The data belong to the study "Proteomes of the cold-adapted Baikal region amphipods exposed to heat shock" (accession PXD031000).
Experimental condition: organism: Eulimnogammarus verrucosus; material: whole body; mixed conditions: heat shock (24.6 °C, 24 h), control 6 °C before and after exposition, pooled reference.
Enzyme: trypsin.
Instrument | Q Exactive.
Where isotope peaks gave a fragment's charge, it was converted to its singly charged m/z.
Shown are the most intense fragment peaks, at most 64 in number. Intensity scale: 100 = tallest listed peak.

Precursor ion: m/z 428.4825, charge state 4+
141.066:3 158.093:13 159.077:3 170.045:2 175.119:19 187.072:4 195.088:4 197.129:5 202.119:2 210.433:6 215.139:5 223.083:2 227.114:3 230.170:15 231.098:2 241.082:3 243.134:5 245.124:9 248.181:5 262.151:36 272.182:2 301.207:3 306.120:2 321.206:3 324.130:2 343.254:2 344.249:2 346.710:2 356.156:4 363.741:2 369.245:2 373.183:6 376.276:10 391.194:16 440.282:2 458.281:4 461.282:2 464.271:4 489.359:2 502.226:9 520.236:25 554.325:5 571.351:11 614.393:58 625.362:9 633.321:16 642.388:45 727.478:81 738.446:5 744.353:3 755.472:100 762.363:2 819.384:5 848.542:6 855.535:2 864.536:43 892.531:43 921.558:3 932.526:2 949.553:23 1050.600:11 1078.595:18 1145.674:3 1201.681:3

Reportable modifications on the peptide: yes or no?
Yes, a TMT 6/10/11-plex tag on the N-terminus.

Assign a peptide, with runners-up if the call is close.
- [+229.1629]-RANALHGELEESR 99%

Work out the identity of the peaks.
- 755.47: b5
- 727.48: a5
- 614.39: a4
- 642.39: b4
- 864.54: a6
- 892.53: b6
- 262.15: y2
- 520.24: y4
- 949.55: b7
- 175.12: y1
- 1078.60: b8
- 633.32: y5
- 391.19: y3
- 230.17: cleaved tag
- 158.09: y1-NH3
- 1050.60: a8
- 571.35: b3
- 245.12: y2-NH3
- 502.23: y4-H2O
- 625.36: b4-NH3
- 373.18: y3-H2O
- 215.14: int. EL-CO
- 243.13: int. EL
- 554.33: b3-NH3
- 738.45: b5-NH3
- 819.38: y7
- 195.09: int. HG
- 187.07: int. GE
- 744.35: y6-H2O
- 921.56: a7
- 159.08: int. GE-CO
- 762.36: y6
- 932.53: b7-NH3
- 306.12: int. HGE-H2O
- 324.13: int. HGE
- 440.28: b2-NH3

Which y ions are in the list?
y1, y2, y3, y4, y5, y6 and y7.

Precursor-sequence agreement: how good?
The theoretical m/z is 428.4826, which gives an error of -0.2 ppm.

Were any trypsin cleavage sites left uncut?
1, C-terminal to R1.

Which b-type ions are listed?
b3, b4, b5, b6, b7 and b8.